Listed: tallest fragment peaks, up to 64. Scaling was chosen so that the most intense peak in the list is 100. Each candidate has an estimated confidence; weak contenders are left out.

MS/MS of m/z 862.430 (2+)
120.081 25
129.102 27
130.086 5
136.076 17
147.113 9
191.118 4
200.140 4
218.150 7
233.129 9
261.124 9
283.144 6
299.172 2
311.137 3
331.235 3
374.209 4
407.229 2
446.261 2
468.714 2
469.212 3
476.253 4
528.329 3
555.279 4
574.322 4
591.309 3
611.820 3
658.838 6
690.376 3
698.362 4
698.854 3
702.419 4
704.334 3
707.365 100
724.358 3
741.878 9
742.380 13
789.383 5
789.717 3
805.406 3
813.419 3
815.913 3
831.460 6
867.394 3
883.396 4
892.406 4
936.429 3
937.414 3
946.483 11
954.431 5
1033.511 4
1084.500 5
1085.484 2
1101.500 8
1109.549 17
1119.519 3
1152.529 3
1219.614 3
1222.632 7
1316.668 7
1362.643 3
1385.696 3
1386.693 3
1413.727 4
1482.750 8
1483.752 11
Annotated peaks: 120.08 F immonium | 129.10 y1-H2O | 130.09 y1-NH3 | 136.08 Y immonium | 147.11 y1 | 233.13 int YP-CO | 261.12 int YP | 283.14 a2 | 311.14 b2 | 591.31 y6 | 658.84 y13²⁺ | 690.38 y7 | 698.36 y14-H2O²⁺ | 698.85 y14-NH3²⁺ | 707.37 y14²⁺ | 805.41 y8 | 1033.51 y10 | 1219.61 y12 | 1316.67 y13 | 1413.73 y14
Peptide matches:
- FYPPSVEVDVATNGTK: 0.99
Molecular formula: C78H118N18O26 | Calculated monoisotopic mass: 1722.8465 Da | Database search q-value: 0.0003 | From protein: Collagen triple helix repeat-containing protein (Celly_0516, F0RA22) | Protein positions: 1623-1638 | Observed mass: 1722.845 Da | Termini: one end was not made by the enzyme | Residues whose order the peaks leave open: F1-Y2, S5-V6, E7-V8, A11-T15

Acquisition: Species listed for the study: Cellulophaga lytica and Pseudosulfitobacter pseudonitzschiae. Sample details: material: cells from agar colonies; medium: RMAR agar (1.2% agar). Proteins were subjected to digestion with trypsin. Instrument and fragmentation method: Orbitrap Exploris 480, HCD.